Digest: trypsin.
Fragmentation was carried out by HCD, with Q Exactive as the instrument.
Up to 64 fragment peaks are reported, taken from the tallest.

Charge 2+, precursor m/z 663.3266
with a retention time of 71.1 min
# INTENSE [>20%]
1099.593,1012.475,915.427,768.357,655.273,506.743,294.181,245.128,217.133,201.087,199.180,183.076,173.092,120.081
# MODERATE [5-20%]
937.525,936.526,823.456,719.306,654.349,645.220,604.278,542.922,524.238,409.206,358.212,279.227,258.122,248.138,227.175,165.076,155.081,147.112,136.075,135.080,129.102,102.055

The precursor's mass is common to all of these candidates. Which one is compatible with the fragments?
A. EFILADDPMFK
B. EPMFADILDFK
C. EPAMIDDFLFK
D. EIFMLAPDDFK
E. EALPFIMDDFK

E fits best. The counts of b and y ions that match are 2 for A, 3 for B, 2 for C, 4 for D and 10 for E.

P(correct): 0.99
Annotation: 102.055 (a1), 120.081 (imm. F), 129.102 (y1-H2O), 147.112 (y1), 173.092 (a2), 183.076 (b2-H2O), 201.087 (b2), 217.133 (internal PF-CO), 245.128 (internal PF), 294.181 (y2), 358.212 (internal LPF), 409.206 (y3), 506.743 (y8^2+), 524.238 (y4), 604.278 (internal PFIMD), 655.273 (y5), 719.306 (internal PFIMDD), 768.357 (y6), 915.427 (y7), 1012.475 (y8)